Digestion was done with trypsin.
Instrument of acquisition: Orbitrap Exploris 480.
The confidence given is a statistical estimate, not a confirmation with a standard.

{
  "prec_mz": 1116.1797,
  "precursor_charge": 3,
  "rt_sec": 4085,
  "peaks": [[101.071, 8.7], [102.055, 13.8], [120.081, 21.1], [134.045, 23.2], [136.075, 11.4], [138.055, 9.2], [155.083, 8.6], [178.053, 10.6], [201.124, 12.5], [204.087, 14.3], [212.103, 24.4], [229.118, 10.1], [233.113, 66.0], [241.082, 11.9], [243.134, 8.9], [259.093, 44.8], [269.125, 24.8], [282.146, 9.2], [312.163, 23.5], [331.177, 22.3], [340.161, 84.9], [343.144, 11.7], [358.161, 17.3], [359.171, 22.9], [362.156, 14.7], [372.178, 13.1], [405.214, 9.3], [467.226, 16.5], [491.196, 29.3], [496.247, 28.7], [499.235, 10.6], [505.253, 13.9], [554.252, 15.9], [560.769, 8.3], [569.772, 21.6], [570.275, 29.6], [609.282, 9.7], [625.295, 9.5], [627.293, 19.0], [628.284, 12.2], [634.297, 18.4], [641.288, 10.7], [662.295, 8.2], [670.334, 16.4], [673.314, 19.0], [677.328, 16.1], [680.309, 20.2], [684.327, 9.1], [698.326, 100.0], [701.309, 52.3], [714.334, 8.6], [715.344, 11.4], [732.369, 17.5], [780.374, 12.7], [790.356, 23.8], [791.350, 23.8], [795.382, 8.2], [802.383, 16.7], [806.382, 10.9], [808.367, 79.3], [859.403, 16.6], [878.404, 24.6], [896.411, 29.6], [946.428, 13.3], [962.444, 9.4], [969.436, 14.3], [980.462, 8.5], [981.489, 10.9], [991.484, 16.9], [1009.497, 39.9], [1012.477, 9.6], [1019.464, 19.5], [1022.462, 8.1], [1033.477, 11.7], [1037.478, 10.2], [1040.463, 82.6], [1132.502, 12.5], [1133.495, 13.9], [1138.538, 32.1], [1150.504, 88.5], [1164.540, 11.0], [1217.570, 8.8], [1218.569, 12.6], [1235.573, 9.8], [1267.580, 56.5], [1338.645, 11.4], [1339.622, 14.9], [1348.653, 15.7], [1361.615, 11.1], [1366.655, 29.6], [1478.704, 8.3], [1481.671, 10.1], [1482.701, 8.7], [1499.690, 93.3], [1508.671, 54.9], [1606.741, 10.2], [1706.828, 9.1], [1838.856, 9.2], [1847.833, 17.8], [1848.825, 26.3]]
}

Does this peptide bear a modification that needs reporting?
No, none.

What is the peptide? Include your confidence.
LYQSAGGMPGGMPGGFPGGGAPPSGGASSGPTIEEVD
Estimated probability: 99%

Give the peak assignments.
101.07 → immonium Q
102.06 → immonium E
120.08 → immonium F
134.05 → y1
136.08 → immonium Y
212.10 → int. PGG
233.11 → y2
269.13 → int. PGGG
282.15 → int. PPS
340.16 → int. PGGGA
343.14 → int. GGMP
358.16 → int. EEV
359.17 → int. PGGF
362.16 → y3
372.18 → int. IEE
405.21 → b3
467.23 → int. PPSGGA
491.20 → y4
570.28 → int. PTIEE
677.33 → b7
780.37 → a8
790.36 → b8-H2O
791.35 → b8-NH3
802.38 → y7
808.37 → b8
859.40 → y8
946.43 → y9
962.44 → b10
1019.46 → b11
1033.48 → y10
1132.50 → b12-H2O
1133.50 → b12-H2O iso1
1150.50 → b12
1361.62 → b15
1481.67 → y16-H2O
1499.69 → y16
1508.67 → b16
1838.86 → y21
1847.83 → b21
1848.83 → b21 iso1

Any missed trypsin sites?
Zero missed sites.

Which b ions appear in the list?
b3, b7, b8, b10, b11, b12, b15, b16 and b21.